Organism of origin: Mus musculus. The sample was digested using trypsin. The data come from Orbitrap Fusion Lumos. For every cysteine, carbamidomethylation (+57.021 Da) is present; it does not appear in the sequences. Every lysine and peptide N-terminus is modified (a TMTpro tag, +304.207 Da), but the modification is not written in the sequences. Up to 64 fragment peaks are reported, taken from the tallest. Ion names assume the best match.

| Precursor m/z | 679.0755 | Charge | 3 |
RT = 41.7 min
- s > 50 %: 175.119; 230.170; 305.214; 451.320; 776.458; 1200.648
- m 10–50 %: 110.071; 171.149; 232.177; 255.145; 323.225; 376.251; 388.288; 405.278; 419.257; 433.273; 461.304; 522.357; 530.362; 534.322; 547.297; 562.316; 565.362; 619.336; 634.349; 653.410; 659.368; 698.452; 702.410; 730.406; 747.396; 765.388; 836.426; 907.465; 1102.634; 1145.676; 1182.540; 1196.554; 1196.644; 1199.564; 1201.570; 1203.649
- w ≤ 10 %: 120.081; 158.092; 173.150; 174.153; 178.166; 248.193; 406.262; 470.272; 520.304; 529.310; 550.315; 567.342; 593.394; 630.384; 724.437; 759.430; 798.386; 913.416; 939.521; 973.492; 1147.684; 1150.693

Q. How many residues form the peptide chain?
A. It contains 10 residues.

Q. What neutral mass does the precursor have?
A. 2034.205 Da = 3 × (m/z − 1.00728).

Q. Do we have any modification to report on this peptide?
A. No, there is none to report.

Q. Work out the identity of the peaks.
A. 451.320 is y1 +K; 565.362 is y2 +N; 776.458 is y4 +PN; 653.410 is y6 2+ +PK; 433.273 is b1 +Q; 562.316 is b2 +E; 659.368 is b3 +P; 730.406 is b4 +A; 630.384 is b6 2+ +PK; 759.430 is y4-NH3; 405.278 is a1; 534.322 is a2; 702.410 is a4; 698.452 is int PAPK; 305.214 is whole tag

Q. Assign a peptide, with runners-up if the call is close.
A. QEPAPKPNNK
Posterior probability: 99%